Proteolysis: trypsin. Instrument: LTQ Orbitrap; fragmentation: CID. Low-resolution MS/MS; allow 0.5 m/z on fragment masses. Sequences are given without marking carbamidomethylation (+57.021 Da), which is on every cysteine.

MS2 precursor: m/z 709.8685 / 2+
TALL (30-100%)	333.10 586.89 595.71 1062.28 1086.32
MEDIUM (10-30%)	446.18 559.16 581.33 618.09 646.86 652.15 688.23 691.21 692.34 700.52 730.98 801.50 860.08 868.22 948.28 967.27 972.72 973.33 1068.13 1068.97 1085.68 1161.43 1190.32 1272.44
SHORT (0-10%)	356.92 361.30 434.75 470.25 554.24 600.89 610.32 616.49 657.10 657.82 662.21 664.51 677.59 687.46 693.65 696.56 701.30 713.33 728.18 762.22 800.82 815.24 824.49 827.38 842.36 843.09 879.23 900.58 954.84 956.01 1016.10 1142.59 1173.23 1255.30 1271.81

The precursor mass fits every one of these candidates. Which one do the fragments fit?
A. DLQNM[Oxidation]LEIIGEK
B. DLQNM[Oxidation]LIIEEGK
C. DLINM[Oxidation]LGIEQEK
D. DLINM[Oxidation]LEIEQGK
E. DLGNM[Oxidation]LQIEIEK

Choice A (DLQNM[Oxidation]LEIIGEK). b and y ion matches: 17 for A, 13 for B, 4 for C, 4 for D and 4 for E.

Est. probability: 99%
Fragment matches:
333.10 y3
446.18 y4
559.16 y5
688.23 y6
801.50 y7
948.28 y8
1062.28 y9
1190.32 y10
595.71 y10^2
652.15 y11^2
356.92 b3
618.09 b5
730.98 b6
860.08 b7
973.33 b8
1086.32 b9
1272.44 b11
586.89 y10-H2O^2
600.89 b5-NH3
713.33 b6-H2O
842.36 b7-H2O
843.09 b7-NH3
1255.30 b11-NH3
700.52 parent-H2O^2